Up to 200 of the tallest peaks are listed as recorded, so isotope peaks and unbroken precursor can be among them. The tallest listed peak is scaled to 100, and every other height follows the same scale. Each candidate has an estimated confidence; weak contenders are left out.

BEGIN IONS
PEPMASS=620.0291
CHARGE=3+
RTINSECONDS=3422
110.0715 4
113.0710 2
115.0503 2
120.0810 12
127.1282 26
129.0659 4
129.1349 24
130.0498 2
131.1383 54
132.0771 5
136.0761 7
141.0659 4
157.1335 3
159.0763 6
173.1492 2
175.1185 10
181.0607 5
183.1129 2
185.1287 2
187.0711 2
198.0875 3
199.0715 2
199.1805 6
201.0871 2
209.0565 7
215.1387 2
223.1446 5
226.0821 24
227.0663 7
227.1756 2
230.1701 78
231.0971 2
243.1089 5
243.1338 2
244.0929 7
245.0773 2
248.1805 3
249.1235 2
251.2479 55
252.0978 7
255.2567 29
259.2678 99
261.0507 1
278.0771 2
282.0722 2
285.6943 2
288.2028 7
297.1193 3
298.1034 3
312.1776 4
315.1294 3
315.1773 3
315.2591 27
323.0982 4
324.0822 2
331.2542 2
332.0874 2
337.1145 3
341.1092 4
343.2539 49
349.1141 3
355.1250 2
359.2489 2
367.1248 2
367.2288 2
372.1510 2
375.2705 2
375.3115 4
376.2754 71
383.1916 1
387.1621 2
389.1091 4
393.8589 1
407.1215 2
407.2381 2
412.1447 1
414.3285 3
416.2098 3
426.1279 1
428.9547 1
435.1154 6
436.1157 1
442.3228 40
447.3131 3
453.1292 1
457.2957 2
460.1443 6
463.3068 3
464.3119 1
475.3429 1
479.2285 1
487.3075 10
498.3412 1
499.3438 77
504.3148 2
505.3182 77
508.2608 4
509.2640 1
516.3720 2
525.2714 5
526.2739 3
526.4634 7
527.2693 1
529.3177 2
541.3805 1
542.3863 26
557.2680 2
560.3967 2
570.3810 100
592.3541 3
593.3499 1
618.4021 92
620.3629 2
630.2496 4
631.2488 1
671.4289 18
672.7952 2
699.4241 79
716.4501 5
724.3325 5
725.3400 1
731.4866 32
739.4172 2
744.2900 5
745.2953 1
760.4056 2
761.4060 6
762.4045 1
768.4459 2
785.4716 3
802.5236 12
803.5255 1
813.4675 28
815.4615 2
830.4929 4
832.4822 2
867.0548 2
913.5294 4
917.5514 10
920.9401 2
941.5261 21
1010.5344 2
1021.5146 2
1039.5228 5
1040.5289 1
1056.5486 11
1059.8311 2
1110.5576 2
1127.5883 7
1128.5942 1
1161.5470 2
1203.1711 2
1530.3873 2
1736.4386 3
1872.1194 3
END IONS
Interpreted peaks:
| m/z | ion |
|---|---|
| 376.2754 | y1 |
| 505.3182 | y2 |
| 618.4021 | y3 |
| 731.4866 | y4 |
| 802.5236 | y5 |
| 917.5514 | y6 |
| 343.2539 | b1 |
| 442.3228 | b2 |
| 499.3438 | b3 |
| 570.3810 | b4 |
| 699.4241 | b5 |
| 813.4675 | b6 |
| 941.5261 | b7 |
| 1056.5486 | b8 |
| 1127.5883 | b9 |
| 359.2489 | y1-NH3 |
| 487.3075 | y2-H2O |
| 1039.5228 | b8-NH3 |
| 1110.5576 | b9-NH3 |
| 315.2591 | a1 |
| 414.3285 | a2 |
| 542.3863 | a4 |
| 671.4289 | a5 |
| 785.4716 | a6 |
| 913.5294 | a7 |
| 129.0659 | internal GA |
| 157.1335 | internal AI-CO |
| 159.0763 | internal DA-CO |
| 185.1287 | internal AI |
| 187.0711 | internal DA |
| 199.1805 | internal IL-CO |
| 201.0871 | internal AE |
| 215.1387 | internal LE-CO |
| 226.0821 | internal EN-H2O |
| 227.1756 | internal IL |
| 243.1089 | internal NQ |
| 243.1338 | internal LE |
| 244.0929 | internal EN |
| 297.1193 | internal AEN-H2O |
| 315.1294 | internal AEN |
| 372.1510 | internal ENQ |
| 230.1701 | cleaved tag |
| 127.1282 | reporter |
| 129.1349 | reporter |
| 131.1383 | reporter |
| 803.5255 | y5 isotope |
| 1040.5289 | b8-NH3 isotope |
| 1128.5942 | b9 isotope |
Shortlist:
* (+229.16)-IVGAENQDAILEK(+229.16) (99%)
Monoisotopic mass: 1857.0613 Da
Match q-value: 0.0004
Taxon: Pisum sativum
Residues whose order the peaks leave open: none

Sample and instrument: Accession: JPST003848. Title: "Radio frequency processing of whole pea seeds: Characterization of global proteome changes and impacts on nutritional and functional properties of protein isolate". Source organism: Lathyrus oleraceus subsp. oleraceus. Proteolysis was carried out with trypsin. Acquisition instrument: Q Exactive.